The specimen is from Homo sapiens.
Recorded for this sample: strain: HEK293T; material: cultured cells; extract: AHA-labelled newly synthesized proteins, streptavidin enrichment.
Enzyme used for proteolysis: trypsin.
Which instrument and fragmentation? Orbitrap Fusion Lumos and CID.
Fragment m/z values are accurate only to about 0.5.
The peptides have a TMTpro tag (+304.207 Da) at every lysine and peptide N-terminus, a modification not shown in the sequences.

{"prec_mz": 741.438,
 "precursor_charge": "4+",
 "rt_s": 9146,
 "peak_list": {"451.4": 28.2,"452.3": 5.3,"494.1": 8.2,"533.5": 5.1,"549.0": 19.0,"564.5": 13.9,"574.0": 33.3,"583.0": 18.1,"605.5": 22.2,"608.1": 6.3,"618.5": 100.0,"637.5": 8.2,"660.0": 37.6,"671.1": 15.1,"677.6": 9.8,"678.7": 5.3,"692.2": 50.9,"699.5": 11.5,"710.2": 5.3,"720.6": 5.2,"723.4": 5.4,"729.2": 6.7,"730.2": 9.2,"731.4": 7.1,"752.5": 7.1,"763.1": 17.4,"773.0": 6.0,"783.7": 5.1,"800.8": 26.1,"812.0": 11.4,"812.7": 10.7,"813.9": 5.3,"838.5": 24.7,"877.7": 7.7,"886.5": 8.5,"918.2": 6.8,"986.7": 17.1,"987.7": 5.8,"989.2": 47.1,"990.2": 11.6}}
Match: FDDPGLM[Oxidation]LMGFKPLVLLK (prob. 98%)
Modified residues: oxidation on M7
Bonds covered: 8 of 17
Measured neutral mass: 2961.723 Da
Order not shown by the fragments: F1-L8, P13-V15
Annotation:
y1: 451.4
y2: 564.5
y3: 677.6
y6: 986.7
y6²⁺: 494.1
y8²⁺: 783.7
y9²⁺: 812.0
y10²⁺: 877.7
b8²⁺: 605.5
b9²⁺: 671.1
b10²⁺: 699.5
b11²⁺: 773.0
b12²⁺: 989.2
y3+i: 678.7
y6+i: 987.7